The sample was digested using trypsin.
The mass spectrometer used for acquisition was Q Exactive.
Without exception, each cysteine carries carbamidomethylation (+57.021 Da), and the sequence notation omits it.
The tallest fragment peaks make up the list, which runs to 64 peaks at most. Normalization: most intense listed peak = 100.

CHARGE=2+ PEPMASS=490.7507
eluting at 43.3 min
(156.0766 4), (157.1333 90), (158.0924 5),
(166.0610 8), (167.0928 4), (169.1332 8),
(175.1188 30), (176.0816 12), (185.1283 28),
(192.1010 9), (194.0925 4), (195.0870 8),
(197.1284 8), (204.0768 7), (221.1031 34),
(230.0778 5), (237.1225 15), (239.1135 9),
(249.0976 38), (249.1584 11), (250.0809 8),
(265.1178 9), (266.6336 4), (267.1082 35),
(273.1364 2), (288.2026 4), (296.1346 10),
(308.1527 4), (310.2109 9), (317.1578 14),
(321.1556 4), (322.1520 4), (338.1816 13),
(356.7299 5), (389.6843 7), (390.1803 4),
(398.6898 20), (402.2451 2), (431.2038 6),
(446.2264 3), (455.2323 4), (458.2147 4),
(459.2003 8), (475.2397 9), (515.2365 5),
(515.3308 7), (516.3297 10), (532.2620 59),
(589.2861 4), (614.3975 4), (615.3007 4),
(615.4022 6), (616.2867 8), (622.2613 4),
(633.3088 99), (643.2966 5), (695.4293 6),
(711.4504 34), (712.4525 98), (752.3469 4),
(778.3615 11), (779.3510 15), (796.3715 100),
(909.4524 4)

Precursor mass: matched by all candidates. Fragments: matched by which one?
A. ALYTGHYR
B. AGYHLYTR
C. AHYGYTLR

A, which is ALYTGHYR.

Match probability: 99%
What each peak is: 157.1333 -> a2, 158.0924 -> y1-17, 167.0928 -> int. GH-28, 175.1188 -> y1, 185.1283 -> b2, 195.0870 -> int. GH, 237.1225 -> int. YT-28, 265.1178 -> int. YT, 266.6336 -> y4^2+, 296.1346 -> int. TGH, 308.1527 -> y5-18^2+, 317.1578 -> y5^2+, 321.1556 -> y2-17, 338.1816 -> y2, 389.6843 -> y6-18^2+, 390.1803 -> y6-17^2+, 398.6898 -> y6^2+, 446.2264 -> y7-18^2+, 455.2323 -> y7^2+, 458.2147 -> y3-17, 459.2003 -> int. YTGH, 475.2397 -> y3, 515.2365 -> y4-17, 532.2620 -> y4, 615.3007 -> y5-18, 616.2867 -> y5-17, 633.3088 -> y5, 778.3615 -> y6-18, 779.3510 -> y6-17, 796.3715 -> y6, 909.4524 -> y7
Apparently also in the isolation window: EHPVLLNR, charge 2, m/z 489.28; its peaks: 267.1082 -> b2, 402.2451 -> y3, 515.3308 -> y4, 614.3975 -> y5, 711.4504 -> y6